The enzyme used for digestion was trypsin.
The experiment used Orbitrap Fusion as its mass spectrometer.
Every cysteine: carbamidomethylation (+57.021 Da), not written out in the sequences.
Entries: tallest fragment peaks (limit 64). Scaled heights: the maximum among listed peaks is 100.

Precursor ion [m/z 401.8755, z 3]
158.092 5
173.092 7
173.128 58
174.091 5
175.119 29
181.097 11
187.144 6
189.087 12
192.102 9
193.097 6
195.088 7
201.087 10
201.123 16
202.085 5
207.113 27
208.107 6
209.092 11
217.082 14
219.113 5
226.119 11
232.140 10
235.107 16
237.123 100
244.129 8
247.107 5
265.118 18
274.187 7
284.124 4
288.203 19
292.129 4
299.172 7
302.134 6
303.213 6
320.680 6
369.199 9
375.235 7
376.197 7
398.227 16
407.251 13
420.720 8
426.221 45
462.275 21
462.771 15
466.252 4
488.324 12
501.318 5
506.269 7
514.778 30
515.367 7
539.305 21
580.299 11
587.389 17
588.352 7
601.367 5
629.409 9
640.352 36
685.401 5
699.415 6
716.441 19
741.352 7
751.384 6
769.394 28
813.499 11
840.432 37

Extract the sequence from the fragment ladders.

A neutral mass of 1202.605 Da follows from the precursor at m/z 401.8755 with charge 3+.

y ladder, read from the C-terminal end, beginning with water plus a proton (19.018):
y1 175.119: +156.101 = R
y2 232.140: +57.021 = G
y3 369.199: +137.059 = H
y4 426.221: +57.022 = G
y5 539.305: +113.084 = L/I
y6 640.352: +101.047 = T
y7 769.394: +129.042 = E
y8 840.432: +71.038 = A
Delta mass, final y ion to intact peptide (MH+): 363.18 = an unread stretch

The steps fix <363.18>AETLGHGR, where a mass stands for residues that they leave open. Mass does not tell L from I, so L stands for either.

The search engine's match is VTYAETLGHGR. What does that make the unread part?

The gap of 363.18 is VTY, calculated 363.179.
Its calculated mass is 1202.604 Da, and the precursor gives 1202.605.

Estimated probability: 99%
Identified fragments: 175.119 [y1], 232.140 [y2], 369.199 [y3], 426.221 [y4], 539.305 [y5], 640.352 [y6], 320.680 [y6^2+], 769.394 [y7], 840.432 [y8], 420.720 [y8^2+], 201.123 [b2], 158.092 [y1-NH3], 751.384 [y7-H2O], 376.197 [y7-H2O^2+], 173.128 [a2], 284.124 [int. AET-H2O], 302.134 [int. AET]
Another precursor seems to contribute: TYQPSNLVRK (3+), giving 265.118 [b2], 303.213 [y2], 515.367 [y4], 629.409 [y5], 716.441 [y6], 813.499 [y7]